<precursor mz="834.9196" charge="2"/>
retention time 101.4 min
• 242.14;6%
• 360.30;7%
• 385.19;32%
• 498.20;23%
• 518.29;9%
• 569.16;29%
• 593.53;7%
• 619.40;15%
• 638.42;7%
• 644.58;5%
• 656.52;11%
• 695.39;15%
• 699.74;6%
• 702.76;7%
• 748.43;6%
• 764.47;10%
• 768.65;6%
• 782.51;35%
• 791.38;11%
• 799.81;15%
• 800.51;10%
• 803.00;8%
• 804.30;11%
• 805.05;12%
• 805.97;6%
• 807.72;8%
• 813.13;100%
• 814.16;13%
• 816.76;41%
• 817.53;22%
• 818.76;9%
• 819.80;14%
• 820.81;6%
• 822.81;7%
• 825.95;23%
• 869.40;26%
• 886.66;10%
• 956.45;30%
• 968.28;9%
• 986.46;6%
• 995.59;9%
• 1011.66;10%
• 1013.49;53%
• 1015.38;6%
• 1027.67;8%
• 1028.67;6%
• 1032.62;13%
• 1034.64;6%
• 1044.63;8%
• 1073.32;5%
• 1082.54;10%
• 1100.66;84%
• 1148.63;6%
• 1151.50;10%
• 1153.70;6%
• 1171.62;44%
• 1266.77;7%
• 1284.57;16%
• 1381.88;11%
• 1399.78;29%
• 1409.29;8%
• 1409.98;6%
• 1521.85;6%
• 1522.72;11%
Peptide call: (cam)-VLDLASGSSYTEELK 0.70
Neutral mass: 1667.825 Da
What each peak is: 1100.66 (y10) | 1013.49 (y9) | 1171.62 (y11) | 782.51 (y6) | 385.19 (b3) | 956.45 (y8) | 569.16 (b5) | 1399.78 (y13) | 869.40 (y7) | 498.20 (b4) | 825.95 (prec-H2O^2+) | 1284.57 (y12) | 619.40 (y5) | 695.39 (b7-H2O) | 1032.62 (b10-H2O) | 656.52 (b6) | 1522.72 (b14) | 1082.54 (y10-H2O) | 800.51 (b8) | 764.47 (y6-H2O) | 1151.50 (b11) | 518.29 (y4) | 995.59 (y9-H2O) | 1266.77 (y12-H2O) | 638.42 (b6-H2O) | 1153.70 (y11-H2O)

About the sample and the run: The sample derives from Bacillus subtilis subsp. subtilis str. 168. Digestion was done with trypsin. Fragmentation | CID. Fragment m/z values are accurate only to about 0.5.